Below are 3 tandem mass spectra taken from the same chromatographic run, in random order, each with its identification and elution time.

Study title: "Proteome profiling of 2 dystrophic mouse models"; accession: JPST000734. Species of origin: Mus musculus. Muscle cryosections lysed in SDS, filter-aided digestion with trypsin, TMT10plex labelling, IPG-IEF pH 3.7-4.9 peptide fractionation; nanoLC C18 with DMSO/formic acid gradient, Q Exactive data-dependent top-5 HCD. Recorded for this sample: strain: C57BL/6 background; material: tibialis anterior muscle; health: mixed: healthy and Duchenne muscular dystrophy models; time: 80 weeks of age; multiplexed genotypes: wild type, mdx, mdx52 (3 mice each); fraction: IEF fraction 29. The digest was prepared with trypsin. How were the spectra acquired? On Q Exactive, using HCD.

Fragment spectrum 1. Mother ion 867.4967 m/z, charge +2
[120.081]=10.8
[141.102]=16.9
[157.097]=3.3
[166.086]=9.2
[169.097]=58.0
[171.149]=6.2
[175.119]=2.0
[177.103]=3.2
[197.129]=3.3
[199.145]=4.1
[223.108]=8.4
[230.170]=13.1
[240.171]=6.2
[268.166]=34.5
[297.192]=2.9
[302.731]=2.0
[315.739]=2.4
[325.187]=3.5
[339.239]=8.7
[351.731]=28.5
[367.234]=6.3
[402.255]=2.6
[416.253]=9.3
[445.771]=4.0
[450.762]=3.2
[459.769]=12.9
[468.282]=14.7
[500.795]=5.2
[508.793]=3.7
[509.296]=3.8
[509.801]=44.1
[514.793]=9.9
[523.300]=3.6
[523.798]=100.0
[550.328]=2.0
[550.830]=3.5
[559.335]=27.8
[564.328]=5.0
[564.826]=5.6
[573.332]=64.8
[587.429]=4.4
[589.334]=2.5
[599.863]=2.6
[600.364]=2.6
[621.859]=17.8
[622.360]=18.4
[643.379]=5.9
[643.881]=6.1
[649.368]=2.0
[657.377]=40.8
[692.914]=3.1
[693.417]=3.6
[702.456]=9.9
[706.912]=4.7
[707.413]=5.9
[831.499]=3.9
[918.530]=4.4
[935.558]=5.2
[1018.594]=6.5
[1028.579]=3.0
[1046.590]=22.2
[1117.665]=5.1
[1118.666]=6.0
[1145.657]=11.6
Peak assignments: y1 (166.086); y2 (223.108); y6 (589.334); b1 (587.429); b2 (702.456); b3 (831.499); b4 (918.530); b5 (1046.590); b6 (1145.657); b6^2 (573.332); b7^2 (621.859); b8^2 (657.377); b9^2 (706.912); b5-H2O (1028.579); b6-H2O^2 (564.328); a5 (1018.594); a6 (1117.665); internal-VPA (268.166); internal-QVP (325.187); internal-VPAV (367.234); F immonium (120.081); intact tag (230.170); b6-H2O^2 iso1 (564.826); b7^2 iso1 (622.360); b9^2 iso1 (707.413); a6 iso1 (1118.666)
Candidate peptides:
1) [TMT6plex]-K[TMT6plex]DESQVPAVVGF	99%
Eluted at 49.2 min

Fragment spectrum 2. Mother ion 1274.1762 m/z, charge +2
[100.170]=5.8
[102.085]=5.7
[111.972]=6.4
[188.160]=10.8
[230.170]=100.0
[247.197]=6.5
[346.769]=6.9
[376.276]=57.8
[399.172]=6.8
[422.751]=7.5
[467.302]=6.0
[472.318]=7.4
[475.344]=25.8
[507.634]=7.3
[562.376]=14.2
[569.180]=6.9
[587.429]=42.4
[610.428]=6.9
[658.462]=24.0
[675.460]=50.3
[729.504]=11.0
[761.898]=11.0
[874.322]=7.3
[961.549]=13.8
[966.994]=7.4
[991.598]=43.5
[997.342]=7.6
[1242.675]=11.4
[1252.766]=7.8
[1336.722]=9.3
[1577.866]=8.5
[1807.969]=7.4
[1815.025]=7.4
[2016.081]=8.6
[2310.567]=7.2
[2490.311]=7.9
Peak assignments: y1 (376.276); y2 (475.344); y3 (562.376); y4 (675.460); y8 (961.549); b1 (587.429); b2 (658.462); b3 (729.504); b5 (991.598); b8-CH4SO (1336.722); intact tag (230.170)
Candidate peptides:
1) [TMT6plex]-K[TMT6plex]AAFDM[Oxidation]FDADGGGDISVK[TMT6plex]	99%
Eluted at 45.2 min

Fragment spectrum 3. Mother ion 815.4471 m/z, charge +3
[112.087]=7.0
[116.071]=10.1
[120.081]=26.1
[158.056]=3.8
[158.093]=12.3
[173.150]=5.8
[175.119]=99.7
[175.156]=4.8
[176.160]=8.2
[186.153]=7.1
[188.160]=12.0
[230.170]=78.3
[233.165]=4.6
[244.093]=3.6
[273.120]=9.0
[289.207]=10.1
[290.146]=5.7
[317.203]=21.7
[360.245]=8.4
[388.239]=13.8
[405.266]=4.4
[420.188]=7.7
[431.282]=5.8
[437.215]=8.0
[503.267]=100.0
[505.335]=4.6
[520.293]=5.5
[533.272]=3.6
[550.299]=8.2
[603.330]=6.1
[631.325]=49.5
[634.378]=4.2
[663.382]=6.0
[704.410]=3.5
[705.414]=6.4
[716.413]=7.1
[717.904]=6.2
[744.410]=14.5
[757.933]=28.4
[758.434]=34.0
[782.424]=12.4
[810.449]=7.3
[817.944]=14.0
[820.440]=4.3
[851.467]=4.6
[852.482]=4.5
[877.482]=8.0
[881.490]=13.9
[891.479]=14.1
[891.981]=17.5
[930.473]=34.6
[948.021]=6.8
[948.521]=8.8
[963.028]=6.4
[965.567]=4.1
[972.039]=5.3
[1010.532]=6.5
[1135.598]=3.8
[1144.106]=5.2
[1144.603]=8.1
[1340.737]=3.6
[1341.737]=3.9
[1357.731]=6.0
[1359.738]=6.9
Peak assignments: y1 (175.119); y2 (290.146); y3 (437.215); y4 (550.299); y5 (663.382); y6 (810.449); y7 (881.490); y8 (1010.532); y10^2 (757.933); b1 (317.203); b2 (388.239); b3 (503.267); b4 (631.325); b5 (744.410); b7 (930.473); b9^2 (717.904); b10^2 (782.424); b11^2 (817.944); b12^2 (891.479); b13^2 (948.021); y1-NH3 (158.093); y2-NH3 (273.120); y3-NH3 (420.188); y4-NH3 (533.272); y14-NH3^2 (963.028); a1 (289.207); a2 (360.245); a4 (603.330); a5 (716.413); internal-DQ (244.093); internal-FK[TMT6plex] (505.335); internal-FK[TMT6plex]E (634.378); internal-FK[TMT6plex]EA (705.414); R-NH3 immonium (112.087); F immonium (120.081); intact tag (230.170); y10^2 iso1 (758.434); b12^2 iso1 (891.981); b13^2 iso1 (948.521)
Candidate peptides:
1) [TMT6plex]-SADQIADFK[TMT6plex]EAFLLFDR	99%
Eluted at 58.8 min